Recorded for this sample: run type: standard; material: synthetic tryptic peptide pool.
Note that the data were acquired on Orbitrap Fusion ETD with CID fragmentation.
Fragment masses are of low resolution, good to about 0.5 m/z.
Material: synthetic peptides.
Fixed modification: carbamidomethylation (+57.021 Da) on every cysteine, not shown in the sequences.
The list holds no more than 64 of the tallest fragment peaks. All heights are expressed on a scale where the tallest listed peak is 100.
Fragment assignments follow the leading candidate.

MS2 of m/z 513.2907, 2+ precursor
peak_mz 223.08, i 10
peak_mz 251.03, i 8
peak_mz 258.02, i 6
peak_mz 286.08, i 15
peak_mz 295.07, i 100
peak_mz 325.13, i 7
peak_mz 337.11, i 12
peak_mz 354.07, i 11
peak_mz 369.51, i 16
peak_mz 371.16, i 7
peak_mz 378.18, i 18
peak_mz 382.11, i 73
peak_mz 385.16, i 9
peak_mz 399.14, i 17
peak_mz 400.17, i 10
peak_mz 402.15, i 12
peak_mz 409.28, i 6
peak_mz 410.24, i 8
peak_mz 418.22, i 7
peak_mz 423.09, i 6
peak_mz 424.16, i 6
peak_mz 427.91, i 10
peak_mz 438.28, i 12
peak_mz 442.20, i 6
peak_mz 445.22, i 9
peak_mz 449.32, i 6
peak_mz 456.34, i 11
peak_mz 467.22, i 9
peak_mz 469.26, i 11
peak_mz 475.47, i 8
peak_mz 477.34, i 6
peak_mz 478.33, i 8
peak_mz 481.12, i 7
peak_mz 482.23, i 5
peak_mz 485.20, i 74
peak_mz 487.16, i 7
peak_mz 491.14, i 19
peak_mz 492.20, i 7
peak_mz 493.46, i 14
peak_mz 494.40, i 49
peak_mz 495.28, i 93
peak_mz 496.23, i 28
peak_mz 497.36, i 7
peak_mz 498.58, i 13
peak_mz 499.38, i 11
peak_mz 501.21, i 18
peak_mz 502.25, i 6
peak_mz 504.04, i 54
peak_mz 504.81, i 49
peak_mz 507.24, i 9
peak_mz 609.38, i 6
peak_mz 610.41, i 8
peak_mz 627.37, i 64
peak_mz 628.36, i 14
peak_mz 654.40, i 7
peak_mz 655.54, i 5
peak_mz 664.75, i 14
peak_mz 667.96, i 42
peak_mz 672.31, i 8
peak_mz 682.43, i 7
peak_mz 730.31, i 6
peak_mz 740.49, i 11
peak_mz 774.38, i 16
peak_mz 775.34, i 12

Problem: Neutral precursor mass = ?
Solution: 1024.567 Da. Working: subtract the proton mass 1.00728 from the m/z, then multiply by 2.

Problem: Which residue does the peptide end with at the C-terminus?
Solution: K = lysine.

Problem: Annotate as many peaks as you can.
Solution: 258.02 is a3, 286.08 is b3, 371.16 is a4, 382.11 is b4-NH3, 385.16 is y4-NH3, 399.14 is b4, 402.15 is y4, 427.91 is y8(2+), 456.34 is y9(2+), 504.04 is p-H2O(2+), 609.38 is y6-H2O, 610.41 is y6-NH3, 627.37 is y6, 628.36 is y6 13C, 740.49 is y7, 774.38 is b8-H2O

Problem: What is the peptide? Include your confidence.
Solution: NGNIPKPASK (prob. 0.99)